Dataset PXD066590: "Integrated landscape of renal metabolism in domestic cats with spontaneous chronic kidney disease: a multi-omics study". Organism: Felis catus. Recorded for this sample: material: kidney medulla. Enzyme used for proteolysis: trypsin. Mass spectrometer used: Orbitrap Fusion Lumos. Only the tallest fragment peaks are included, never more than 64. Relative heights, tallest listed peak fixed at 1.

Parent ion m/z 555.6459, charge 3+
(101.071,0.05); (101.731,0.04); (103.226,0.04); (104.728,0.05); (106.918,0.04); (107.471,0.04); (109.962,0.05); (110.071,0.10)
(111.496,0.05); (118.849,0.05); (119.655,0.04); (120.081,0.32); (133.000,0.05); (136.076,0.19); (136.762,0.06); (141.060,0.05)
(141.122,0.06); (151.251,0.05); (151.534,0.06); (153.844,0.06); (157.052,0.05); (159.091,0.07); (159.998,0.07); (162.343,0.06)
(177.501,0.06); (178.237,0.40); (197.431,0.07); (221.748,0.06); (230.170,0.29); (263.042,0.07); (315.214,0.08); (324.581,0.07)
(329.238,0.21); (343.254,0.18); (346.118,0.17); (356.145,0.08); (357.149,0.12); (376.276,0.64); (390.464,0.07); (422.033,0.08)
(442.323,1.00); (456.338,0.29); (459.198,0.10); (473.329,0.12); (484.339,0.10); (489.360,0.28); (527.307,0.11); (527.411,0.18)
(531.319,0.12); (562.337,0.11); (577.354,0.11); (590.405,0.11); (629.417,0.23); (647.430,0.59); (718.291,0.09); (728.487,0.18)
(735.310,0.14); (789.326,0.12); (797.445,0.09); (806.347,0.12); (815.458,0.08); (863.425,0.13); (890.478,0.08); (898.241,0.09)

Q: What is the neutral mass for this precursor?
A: That works out to 1663.916 Da: (m/z − 1.00728) × 3.

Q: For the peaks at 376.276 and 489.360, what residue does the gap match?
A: The gap is 113.084, which matches leucine or isoleucine (L/I), residue mass 113.084.

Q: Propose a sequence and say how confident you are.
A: C(+57.02)ANLFEALVGTLK(+229.16)
Reliability: 0.99

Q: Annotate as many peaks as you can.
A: {"120.081": "imm. F", "230.170": "whole tag", "315.214": "y(4)-18^2+", "346.118": "b(3)", "376.276": "y(1)", "459.198": "b(4)", "489.360": "y(2)", "590.405": "y(3)", "629.417": "y(4)-18", "647.430": "y(4)", "718.291": "b(6)-17", "728.487": "y(5)-18", "735.310": "b(6)", "789.326": "b(7)-17", "806.347": "b(7)"}

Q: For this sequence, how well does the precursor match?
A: Computed m/z 555.6463, giving -0.7 ppm error.